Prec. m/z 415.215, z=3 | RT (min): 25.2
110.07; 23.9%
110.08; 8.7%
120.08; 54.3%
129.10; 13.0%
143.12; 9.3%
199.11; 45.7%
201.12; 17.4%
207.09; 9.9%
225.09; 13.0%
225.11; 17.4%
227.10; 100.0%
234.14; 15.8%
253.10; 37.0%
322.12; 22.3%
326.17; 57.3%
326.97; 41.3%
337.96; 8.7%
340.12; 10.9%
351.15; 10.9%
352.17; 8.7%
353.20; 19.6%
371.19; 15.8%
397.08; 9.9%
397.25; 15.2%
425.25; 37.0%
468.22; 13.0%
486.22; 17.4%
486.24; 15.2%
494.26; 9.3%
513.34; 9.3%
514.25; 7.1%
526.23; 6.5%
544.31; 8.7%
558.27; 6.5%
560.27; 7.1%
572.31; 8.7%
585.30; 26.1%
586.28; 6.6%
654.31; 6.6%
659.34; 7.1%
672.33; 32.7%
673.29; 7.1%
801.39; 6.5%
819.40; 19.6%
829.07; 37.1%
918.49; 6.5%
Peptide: PEVVFSVDHSK
Reliability: near certain
PTMs: none | Theoretical neutral mass: 1242.6245 Da | Share of listed intensity explained: 55% | Bonds covered: 6 of 10 | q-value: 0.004 | Source protein: Formamidase (MSMEI_5190, I7GF71) | Protein positions: 2-12 | Residues whose order the peaks leave open: P1-E2, V7-H9, S10-K11
Explained peaks:
  227.10 b2
  326.17 b3
  120.08 immonium F
  199.11 a2
  425.25 b4
  672.33 y6
  585.30 y5
  110.07 immonium H
  353.20 y3-H2O
  819.40 y7
  234.14 y2
  129.10 y1-H2O
  468.22 y4-H2O
  544.31 a5
  572.31 b5
  659.34 b6
  801.39 y7-H2O

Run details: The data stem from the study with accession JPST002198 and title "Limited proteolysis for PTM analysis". enzyme=trypsin. Instrument = TripleTOF 5600.